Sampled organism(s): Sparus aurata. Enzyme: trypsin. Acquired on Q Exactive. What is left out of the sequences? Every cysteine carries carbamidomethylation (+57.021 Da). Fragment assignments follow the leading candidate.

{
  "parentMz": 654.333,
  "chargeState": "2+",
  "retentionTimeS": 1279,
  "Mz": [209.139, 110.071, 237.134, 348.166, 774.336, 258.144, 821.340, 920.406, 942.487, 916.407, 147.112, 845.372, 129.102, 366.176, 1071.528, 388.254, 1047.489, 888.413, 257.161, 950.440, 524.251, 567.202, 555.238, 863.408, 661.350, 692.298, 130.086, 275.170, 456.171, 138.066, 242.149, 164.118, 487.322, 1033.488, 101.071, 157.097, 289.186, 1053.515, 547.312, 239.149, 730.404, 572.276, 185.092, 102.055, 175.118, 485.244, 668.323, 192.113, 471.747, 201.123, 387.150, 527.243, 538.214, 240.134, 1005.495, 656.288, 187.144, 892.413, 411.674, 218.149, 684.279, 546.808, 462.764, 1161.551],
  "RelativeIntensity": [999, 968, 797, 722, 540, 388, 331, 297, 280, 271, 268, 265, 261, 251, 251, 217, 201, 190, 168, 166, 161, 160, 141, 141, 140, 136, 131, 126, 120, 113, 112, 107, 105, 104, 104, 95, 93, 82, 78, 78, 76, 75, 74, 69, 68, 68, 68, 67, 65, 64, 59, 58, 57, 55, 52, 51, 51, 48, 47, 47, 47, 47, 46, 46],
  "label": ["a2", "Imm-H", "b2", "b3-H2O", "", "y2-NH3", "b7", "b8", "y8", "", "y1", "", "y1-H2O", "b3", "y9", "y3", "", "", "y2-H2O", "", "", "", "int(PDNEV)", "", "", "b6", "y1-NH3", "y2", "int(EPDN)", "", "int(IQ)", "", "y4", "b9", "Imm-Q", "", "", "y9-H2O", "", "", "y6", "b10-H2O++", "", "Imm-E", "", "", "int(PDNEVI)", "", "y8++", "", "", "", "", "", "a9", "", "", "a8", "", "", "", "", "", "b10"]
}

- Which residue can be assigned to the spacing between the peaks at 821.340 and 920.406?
  The match is valine (V): gap 99.066, residue mass 99.068.

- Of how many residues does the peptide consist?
  It has 11 residues.

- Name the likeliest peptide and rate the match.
  HVEPDNEVIQK
Match confidence: 99%
Probably mixed in: RAEAGSSDAAPSSDGSLDAAK/3 at m/z 654.97, with y2 218.149, y3 289.186, b5 485.244, y7 661.350, b8 774.336, b9 845.372, y9 863.408, b10 916.407, y10 950.440, y11 1047.489